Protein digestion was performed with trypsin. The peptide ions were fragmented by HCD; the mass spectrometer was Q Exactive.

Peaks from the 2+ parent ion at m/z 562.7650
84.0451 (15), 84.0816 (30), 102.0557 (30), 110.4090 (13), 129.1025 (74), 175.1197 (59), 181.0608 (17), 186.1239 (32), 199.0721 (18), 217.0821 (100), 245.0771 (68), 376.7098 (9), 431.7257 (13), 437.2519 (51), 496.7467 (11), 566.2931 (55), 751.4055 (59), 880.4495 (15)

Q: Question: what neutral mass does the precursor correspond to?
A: It comes to 1123.515 Da, via (m/z − 1.00728) × 2.

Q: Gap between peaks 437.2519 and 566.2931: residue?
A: gap=129.0412; residue=glutamate (E); residue mass=129.0426

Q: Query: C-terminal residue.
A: R (arginine).

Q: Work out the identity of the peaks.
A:
175.1197 → y1 +R
437.2519 → y3 +YV
566.2931 → y4 +E
751.4055 → y6 +GK
880.4495 → y7 +E
245.0771 → b2 +DE
431.7257 → y7-H2O++
496.7467 → y8-NH3++
217.0821 → a2
186.1239 → internal-GK
84.0451 → imm(E-H2O)
84.0816 → imm(K-NH3)
102.0557 → imm(E)

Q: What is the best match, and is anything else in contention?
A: DEEGKEYVR
Probability: 0.99
Also possible: none